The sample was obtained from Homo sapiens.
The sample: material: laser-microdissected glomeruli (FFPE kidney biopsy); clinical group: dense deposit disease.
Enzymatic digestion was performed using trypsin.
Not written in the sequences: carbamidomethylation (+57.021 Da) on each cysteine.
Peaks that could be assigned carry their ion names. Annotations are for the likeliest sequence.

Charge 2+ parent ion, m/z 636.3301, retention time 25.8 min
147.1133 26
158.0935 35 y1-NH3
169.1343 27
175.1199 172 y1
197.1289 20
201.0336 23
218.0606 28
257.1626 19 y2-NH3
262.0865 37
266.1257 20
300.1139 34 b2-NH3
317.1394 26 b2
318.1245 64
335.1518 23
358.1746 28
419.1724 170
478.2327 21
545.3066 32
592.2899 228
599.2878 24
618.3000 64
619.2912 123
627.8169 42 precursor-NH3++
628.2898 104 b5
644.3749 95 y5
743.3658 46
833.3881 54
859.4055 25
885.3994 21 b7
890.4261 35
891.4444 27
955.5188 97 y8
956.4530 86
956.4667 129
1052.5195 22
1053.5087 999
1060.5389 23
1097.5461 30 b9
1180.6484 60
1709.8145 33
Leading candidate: CRPVN[+0.9840]QEIVR, 75%
Observed mass: 1270.646 Da